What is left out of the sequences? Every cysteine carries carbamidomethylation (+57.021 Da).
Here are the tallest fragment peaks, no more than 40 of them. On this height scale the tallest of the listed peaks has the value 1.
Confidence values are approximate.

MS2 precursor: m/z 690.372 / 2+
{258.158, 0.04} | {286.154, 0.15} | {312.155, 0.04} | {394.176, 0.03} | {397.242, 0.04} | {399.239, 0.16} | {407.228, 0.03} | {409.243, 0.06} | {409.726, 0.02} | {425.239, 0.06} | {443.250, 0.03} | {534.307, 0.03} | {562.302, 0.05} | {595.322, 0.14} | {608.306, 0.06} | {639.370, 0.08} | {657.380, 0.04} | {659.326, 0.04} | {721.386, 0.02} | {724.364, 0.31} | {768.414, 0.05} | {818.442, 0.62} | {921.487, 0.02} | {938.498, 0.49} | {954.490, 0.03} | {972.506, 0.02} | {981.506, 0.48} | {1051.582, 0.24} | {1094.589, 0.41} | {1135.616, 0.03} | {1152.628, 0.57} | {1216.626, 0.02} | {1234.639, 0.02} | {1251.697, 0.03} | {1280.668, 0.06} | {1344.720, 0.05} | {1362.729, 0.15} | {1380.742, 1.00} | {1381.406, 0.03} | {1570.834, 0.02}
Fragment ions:
394.176 → y_3 +SCK
608.306 → y_4 +K(hib)
721.386 → y_5 +I
818.442 → y_6 +P
409.726 → y_6++
981.506 → y_7 +Y
1094.589 → y_8 +I
1280.668 → y_9 +W
286.154 → b_2 +VW
399.239 → b_3 +I
562.302 → b_4 +Y
258.158 → a_2
534.307 → a_4
Shortlist:
- VWIYPIK(hib)SCK, probability 0.90
Modifications: hydroxyisobutyrylation on K7
Chemical formula: C66H102N14O16S
Matched intensity: 37%
Bond coverage: 7 of 9
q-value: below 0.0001
From protein: Mitochondrial amidoxime reducing component 2 (Mtarc2, Q922Q1)
Organism: Mus musculus
Precursor neutral mass: 1378.729 Da
Order taken from the database: S8-K10

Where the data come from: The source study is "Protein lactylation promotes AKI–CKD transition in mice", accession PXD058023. The material is from Mus musculus. Conditions of this sample: material: kidney. For digestion, trypsin was used. Analysis was carried out on timsTOF Pro. Note that fragments of known charge are reported as if singly charged.